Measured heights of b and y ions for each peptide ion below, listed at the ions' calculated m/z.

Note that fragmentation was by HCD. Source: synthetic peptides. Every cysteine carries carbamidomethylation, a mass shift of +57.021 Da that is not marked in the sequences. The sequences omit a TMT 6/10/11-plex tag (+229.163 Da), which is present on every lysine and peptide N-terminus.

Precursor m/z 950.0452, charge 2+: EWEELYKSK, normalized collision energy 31
<pre>
359.21(1.00) b1
376.28(0.66) y1
463.31(0.52) y2
545.29(0.40) b2
548.86(0.33) y5^2
613.38(0.33) y6^2
674.33(0.64) b3
677.90(0.15) y7^2
718.89(0.24) b7^2
762.41(0.22) b8^2
770.94(0.98) y8^2
803.38(0.66) b4
820.57(0.52) y3
916.46(0.80) b5
983.63(0.69) y4
1079.52(0.52) b6
1096.71(0.57) y5
1225.76(0.48) y6
1354.80(0.42) y7
1436.78(0.34) b7
1540.88(0.50) y8
</pre>

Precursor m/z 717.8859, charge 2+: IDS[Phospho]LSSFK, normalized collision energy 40
<pre>
343.25(0.71) b1
376.28(0.98) y1
458.28(1.00) b2
523.34(0.44) y2
610.38(0.32) y3
697.41(0.39) y4
810.49(0.20) y5
</pre>

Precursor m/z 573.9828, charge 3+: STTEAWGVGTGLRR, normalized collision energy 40
<pre>
175.12(0.69) y1
251.17(0.03) y4^2
301.69(0.04) y5^2
317.20(0.07) b1
330.20(0.10) y6^2
331.22(0.06) y2
379.74(0.09) y7^2
408.25(0.12) y8^2
418.25(0.11) b2
501.29(0.20) y9^2
519.30(0.24) b3
536.80(0.19) y10^2
602.37(0.09) y5
648.34(1.00) b4
651.85(0.04) y12^2
659.39(0.32) y6
702.37(0.06) y13^2
719.38(0.86) b5
773.41(0.12) b13^2
815.48(0.17) y8
905.46(0.13) b6
962.48(0.32) b7
1001.56(0.03) y9
1061.55(0.02) b8
1072.60(0.02) y10
1118.57(0.02) b9
</pre>

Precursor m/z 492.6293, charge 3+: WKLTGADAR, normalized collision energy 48
<pre>
175.12(0.31) y1
246.16(1.00) y2
361.18(0.01) y3
387.26(0.08) b2^2
416.25(0.08) b1
443.80(0.03) b3^2
489.24(0.02) y5
494.32(0.03) b4^2
522.83(0.05) b5^2
558.35(0.01) b6^2
590.29(0.03) y6
615.87(0.02) b7^2
703.37(0.02) y7
</pre>

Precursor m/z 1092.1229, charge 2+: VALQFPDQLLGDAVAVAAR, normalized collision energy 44
<pre>
175.12(0.30) y1
246.16(0.05) y2
317.19(0.08) y3
329.24(0.78) b1
400.28(1.00) b2
416.26(0.06) y4
487.30(0.08) y5
513.36(0.58) b3
586.37(0.06) y6
641.42(0.57) b4
657.40(0.70) y7
772.43(0.05) y8
788.49(0.27) b5
829.45(0.10) y9
942.54(0.08) y10
1000.57(0.07) b7
1055.62(0.06) y11
1128.63(0.06) b8
1183.68(0.22) y12
1241.71(0.02) b9
1298.71(0.02) y13
1395.76(0.15) y14
1542.83(0.04) y15
1670.89(0.01) y16
1855.01(0.02) y18
</pre>

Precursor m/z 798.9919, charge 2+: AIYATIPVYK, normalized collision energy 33
<pre>
301.21(0.40) b1
376.28(0.23) y1
414.29(0.44) b2
539.34(0.21) y2
577.35(0.25) b3
638.41(0.03) y3
648.39(0.22) b4
735.46(1.00) y4
749.44(0.36) b5
848.54(0.09) y5
862.52(0.29) b6
949.59(0.09) y6
1020.63(0.08) y7
1058.64(0.03) b8
1183.69(0.10) y8
1221.71(0.01) b9
1296.78(0.03) y9
</pre>

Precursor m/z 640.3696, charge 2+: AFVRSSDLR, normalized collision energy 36
<pre>
175.12(0.13) y1
288.20(1.00) y2
301.21(0.02) b1
448.28(0.03) b2
496.77(0.10) b7^2
547.34(0.02) b3
553.31(0.02) b8^2
577.29(0.01) y5
703.45(0.01) b4
992.54(0.75) b7
1105.62(0.04) b8
</pre>

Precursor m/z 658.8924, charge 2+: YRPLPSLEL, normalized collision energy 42
<pre>
132.10(0.32) y1
261.14(0.10) y2
380.24(0.29) b4^2
393.23(0.17) b1
428.77(0.27) b5^2
472.28(1.00) b6^2
528.82(0.34) b7^2
549.33(0.22) b2
558.31(0.23) y5
593.35(0.51) b8^2
646.39(0.04) b3
759.47(0.15) b4
768.45(0.03) y7
924.55(0.05) y8
943.56(0.40) b6
1056.64(0.10) b7
1185.68(0.05) b8
</pre>

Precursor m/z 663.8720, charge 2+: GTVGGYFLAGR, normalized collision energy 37
<pre>
175.12(0.55) y1
232.14(0.12) y2
287.19(0.18) b1
303.18(0.12) y3
388.24(0.27) b2
416.26(0.07) y4
487.31(0.19) b3
544.33(0.11) b4
563.33(0.08) y5
601.35(0.44) b5
726.39(0.04) y6
764.41(1.00) b6
783.41(0.08) y7
840.44(0.35) y8
911.48(0.79) b7
939.50(0.20) y9
1024.57(0.26) b8
1040.55(0.14) y10
1095.60(0.13) b9
</pre>

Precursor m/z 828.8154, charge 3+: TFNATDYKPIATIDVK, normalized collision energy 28
<pre>
475.34(0.44) y2
700.38(0.89) b8^2
803.50(1.00) y10^2
804.50(0.22) y5
805.45(0.22) b10^2
840.97(0.22) b11^2
875.54(0.11) y6
879.44(0.44) b6
891.50(0.11) b12^2
1005.55(0.56) b14^2
1085.68(0.33) y8
</pre>

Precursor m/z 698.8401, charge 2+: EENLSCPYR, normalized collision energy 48
<pre>
175.12(1.00) y1
298.14(0.02) y4^2
338.18(0.05) y2
359.21(0.59) b1
398.19(0.01) y6^2
435.24(0.28) y3
488.26(0.50) b2
595.27(0.06) y4
602.30(0.91) b3
682.30(0.06) y5
715.38(0.21) b4
795.38(0.03) y6
802.41(0.14) b5
909.42(0.04) y7
962.45(0.01) b6
1038.47(0.03) y8
</pre>

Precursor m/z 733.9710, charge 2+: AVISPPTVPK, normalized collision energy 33
<pre>
301.21(0.24) b1
376.28(0.04) y1
385.75(0.01) y5^2
400.28(0.48) b2
434.28(0.16) y6^2
473.33(1.00) y2
513.36(0.50) b3
572.40(0.13) y3
600.39(0.77) b4
673.44(0.04) y4
697.44(0.02) b5
770.50(0.14) y5
867.55(0.62) y6
895.55(0.07) b7
954.58(0.23) y7
994.61(0.15) b8
1067.67(0.09) y8
1166.73(0.04) y9
</pre>

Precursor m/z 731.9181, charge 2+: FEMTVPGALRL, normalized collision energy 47
<pre>
288.20(0.22) y2
377.24(0.51) b1
401.29(0.04) y3
472.32(0.07) y4
479.28(0.16) y9^2
506.28(1.00) b2
529.35(0.06) y5
626.40(0.29) y6
637.32(0.71) b3
725.47(0.07) y7
738.37(0.84) b4
837.44(0.36) b5
957.55(0.10) y9
991.51(0.05) b7
1086.60(0.04) y10
1175.63(0.04) b9
</pre>

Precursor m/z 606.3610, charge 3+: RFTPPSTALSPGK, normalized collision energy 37
<pre>
193.64(0.01) b1^2
265.68(0.46) y3^2
309.19(0.07) y4^2
317.70(0.02) b3^2
366.22(0.03) b4^2
376.28(0.20) y1
386.27(0.03) b1
414.75(0.08) b5^2
433.30(0.45) y2
458.27(0.13) b6^2
495.30(0.10) y8^2
508.79(0.47) b7^2
530.35(1.00) y3
533.34(0.02) b2
543.82(0.03) y9^2
544.31(0.67) b8^2
592.35(0.04) y10^2
600.85(0.20) b9^2
617.38(0.63) y4
634.39(0.05) b3
644.37(0.10) b10^2
730.47(0.11) y5
801.50(0.04) y6
902.55(0.01) y7
915.52(0.04) b6
989.58(0.03) y8
1016.57(0.07) b7
1086.64(0.02) y9
1087.61(0.16) b8
1200.69(0.03) b9
1287.73(0.03) b10
</pre>